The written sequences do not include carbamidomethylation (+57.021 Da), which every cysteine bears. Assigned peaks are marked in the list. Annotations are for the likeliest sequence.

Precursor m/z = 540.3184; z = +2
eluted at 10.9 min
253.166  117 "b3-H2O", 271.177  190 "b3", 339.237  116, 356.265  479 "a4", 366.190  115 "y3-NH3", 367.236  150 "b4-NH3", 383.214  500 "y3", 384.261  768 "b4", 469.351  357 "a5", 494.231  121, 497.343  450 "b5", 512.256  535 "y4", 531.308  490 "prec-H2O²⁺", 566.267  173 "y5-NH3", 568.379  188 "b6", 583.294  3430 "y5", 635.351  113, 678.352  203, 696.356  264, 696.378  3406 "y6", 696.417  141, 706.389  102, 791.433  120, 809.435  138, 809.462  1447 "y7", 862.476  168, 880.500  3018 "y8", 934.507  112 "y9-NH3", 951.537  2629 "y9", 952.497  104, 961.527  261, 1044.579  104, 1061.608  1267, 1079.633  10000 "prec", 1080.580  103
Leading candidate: KAALIAEHAR
Est. probability: 0.99
PTMs: none; Precursor error: -2.3 ppm; Explained intensity: 90%; Organism: Caulobacter vibrioides

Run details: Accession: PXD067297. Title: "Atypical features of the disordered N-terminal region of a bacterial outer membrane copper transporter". The sample derives from Caulobacter vibrioides NA1000. Recorded for this sample: strain: NA1000; medium: PYE. Digest: trypsin. Instrument of acquisition: timsTOF Pro.